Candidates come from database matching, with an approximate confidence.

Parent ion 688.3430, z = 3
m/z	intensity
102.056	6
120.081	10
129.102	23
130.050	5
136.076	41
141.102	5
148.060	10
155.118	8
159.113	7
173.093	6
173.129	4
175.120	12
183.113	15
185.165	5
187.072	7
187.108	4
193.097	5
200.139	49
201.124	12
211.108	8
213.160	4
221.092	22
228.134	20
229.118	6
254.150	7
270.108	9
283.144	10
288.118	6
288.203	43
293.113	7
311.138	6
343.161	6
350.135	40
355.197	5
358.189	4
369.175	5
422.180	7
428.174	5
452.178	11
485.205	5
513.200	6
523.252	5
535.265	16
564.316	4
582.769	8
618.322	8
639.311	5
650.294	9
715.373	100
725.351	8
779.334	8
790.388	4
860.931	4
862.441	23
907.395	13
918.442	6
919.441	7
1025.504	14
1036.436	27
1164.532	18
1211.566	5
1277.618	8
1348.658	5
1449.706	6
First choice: NLDATVTALKEQEDIC(cam)SR [99%]
PTMs: carbamidomethylation on C16 | Matched intensity: 40% | Bond coverage: 13 of 17 | Source protein: Centrosomal protein of 152 kDa (CEP152, O94986) | Observed mass: 2062.007 Da
Ion assignments: y1 at 175.120, y3 at 422.180, y4 at 535.265, y5 at 650.294, y6 at 779.334, y7 at 907.395, y8 at 1036.436, y9 at 1164.532, y9++ at 582.769, y10 at 1277.618, y10++ at 639.311, y11 at 1348.658, y12 at 1449.706, y12++ at 725.351, y15++ at 860.931, y16++ at 918.442, b2 at 228.134, b3 at 343.161, b2-NH3 at 211.108, a2 at 200.139, AT internal at 173.093, TV-CO internal at 173.129, TV-H2O internal at 183.113, DA internal at 187.072, TV internal at 201.124, LD internal at 229.118, DAT-H2O internal at 270.108, DAT internal at 288.118, immonium E at 102.056

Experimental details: Origin (species): Homo sapiens. The protease used was trypsin. Fragmentation method: HCD.